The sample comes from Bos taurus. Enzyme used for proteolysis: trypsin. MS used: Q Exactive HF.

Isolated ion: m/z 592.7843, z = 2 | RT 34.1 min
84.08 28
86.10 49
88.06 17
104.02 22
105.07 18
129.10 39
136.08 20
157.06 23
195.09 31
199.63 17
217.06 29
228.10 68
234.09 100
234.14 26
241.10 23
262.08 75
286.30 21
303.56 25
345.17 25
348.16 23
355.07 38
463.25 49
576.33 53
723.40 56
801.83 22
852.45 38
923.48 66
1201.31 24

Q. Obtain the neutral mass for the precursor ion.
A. First m/z − 1.00728, then × 2: 1183.554 Da.

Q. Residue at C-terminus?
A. It is lysine (K).

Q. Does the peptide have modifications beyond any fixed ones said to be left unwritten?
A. Yes, it has propionamide on C2.

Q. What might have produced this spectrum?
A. SC(pam)AEFLTQSK [99%]

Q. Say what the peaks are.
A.
| m/z | ion |
|---|---|
| 84.08 | imm. K-NH3 |
| 86.10 | imm. L/I |
| 129.10 | y1-H2O |
| 234.09 | a2 |
| 234.14 | y2 |
| 262.08 | b2 |
| 345.17 | y3-NH3 |
| 463.25 | y4 |
| 576.33 | y5 |
| 723.40 | y6 |
| 852.45 | y7 |
| 923.48 | y8 |

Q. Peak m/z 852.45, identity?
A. The ion y7 accounts for m/z 852.45: the last 7 residues (EFLTQSK), charge 1+.

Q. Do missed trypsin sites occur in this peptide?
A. No.

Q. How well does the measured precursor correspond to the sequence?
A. Expected m/z 592.7844; deviation -0.2 ppm.

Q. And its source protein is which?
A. ATP synthase peripheral stalk subunit d, mitochondrial (ATP5PD, P13620), residues 100 to 109.